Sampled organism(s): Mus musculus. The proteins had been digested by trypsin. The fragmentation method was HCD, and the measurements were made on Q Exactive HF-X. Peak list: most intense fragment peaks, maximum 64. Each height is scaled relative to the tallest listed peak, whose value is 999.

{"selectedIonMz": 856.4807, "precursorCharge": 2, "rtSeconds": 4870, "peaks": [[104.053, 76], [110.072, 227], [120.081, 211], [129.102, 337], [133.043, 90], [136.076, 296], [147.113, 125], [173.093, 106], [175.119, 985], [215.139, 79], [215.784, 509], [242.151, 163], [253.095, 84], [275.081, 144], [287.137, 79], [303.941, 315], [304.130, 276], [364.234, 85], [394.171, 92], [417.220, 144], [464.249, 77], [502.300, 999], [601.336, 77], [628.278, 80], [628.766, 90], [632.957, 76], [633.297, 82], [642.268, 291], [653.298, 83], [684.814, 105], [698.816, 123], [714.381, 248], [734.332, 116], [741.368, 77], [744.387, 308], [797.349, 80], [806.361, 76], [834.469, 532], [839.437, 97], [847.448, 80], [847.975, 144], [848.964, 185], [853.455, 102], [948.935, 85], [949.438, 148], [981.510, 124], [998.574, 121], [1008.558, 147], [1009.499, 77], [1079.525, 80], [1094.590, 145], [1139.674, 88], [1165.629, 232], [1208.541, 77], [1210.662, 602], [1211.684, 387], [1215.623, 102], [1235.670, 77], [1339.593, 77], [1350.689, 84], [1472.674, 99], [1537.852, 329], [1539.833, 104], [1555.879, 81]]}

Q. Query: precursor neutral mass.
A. Taking the proton mass 1.00728 off the m/z and then multiplying by 2 gives 1710.947 Da.

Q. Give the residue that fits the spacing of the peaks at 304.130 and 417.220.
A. gap=113.090; residue=leucine or isoleucine (L/I); residue mass=113.084

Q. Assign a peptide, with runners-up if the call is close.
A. {"TAMLLALQRPDVVER": "secure"}

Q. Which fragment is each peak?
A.
M immonium	104.05
b2	173.09
y1	175.12
internal-LQ	242.15
y2-NH3	287.14
b3	304.13
b4	417.22
y4	502.30
b6	601.34
y6	714.38
precursor-NH3^2	847.98
y7-NH3	853.46
y8-NH3	981.51
b9	998.57
y9-NH3	1094.59
y10-NH3	1165.63
b11	1210.66
b14	1537.85